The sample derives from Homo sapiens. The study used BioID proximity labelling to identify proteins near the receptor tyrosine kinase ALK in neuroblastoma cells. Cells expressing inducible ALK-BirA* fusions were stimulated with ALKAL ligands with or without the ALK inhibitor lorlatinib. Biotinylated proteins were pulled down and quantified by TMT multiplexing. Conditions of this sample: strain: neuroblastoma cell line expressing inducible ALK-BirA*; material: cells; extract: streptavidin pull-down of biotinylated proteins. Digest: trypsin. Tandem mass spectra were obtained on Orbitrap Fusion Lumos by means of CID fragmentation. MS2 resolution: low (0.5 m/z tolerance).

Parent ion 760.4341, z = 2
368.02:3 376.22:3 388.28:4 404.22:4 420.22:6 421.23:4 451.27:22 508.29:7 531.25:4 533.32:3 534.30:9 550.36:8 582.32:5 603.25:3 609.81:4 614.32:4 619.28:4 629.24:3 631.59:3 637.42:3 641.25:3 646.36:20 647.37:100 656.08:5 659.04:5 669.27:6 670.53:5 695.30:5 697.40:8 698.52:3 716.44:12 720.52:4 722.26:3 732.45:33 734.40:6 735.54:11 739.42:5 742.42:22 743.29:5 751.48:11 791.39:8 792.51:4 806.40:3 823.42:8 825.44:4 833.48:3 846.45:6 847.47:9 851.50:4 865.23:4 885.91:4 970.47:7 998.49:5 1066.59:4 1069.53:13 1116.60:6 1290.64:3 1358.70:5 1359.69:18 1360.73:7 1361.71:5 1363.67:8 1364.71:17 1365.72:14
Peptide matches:
1. [TMTpro]-C[Methylthio]QLQFVK[TMTpro] | near certain
PTMs: a TMTpro tag on the N-terminus, methylthio (MMTS) blocking on C1 and a TMTpro tag on K7
Elemental formula: C56[13C]14H116N12[15N]4O16S2
Precursor error: -0.7 ppm
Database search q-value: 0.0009
Peak assignments:
ion	m/z
y1	451.27
y2	550.36
y3	697.40
y4	825.44
y6	1066.59
y6++	534.30
b2	582.32
b3	695.30
b4	823.42
b5	970.47
b6	1069.53
y2-NH3	533.32
b4-NH3	806.40
precursor-H2O++	751.48
y3 iso1	698.52